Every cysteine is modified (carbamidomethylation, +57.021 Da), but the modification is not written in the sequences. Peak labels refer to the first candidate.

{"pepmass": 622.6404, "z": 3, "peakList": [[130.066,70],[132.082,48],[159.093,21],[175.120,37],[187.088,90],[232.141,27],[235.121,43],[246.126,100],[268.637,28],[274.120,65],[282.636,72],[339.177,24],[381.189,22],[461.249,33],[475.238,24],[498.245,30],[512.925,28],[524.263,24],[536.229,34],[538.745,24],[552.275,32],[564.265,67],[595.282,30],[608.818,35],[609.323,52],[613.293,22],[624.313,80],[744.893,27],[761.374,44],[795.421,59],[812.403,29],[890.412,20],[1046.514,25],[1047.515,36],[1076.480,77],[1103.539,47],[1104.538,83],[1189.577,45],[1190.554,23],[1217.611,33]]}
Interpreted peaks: y(5) (624.313), y(9) (1076.480), b(5)^2 (282.636), b(5) (564.265), y(10) (1189.577), y(6) (761.374), y(1) (175.120), y(4) (461.249), y(10)^2 (595.282), y(13)^3 (512.925), b(6)^2 (339.177), y(9)^2 (538.745), y(6)^2 (381.189), y(7) (890.412)
Interpretation: M[Oxidation]LS[Dehydrated]PHILGEEHYNTAR
Est. probability: 0.60

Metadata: This sample is of Arabidopsis thaliana origin. Recorded for this sample: strain: Col-0; genotype: wild type; material: seedlings (cotyledons); treatment: lincomycin; time: 6 days after sowing; extract: soluble protein fraction. Proteins were proteolysed with trypsin. Spectrometer: Q Exactive.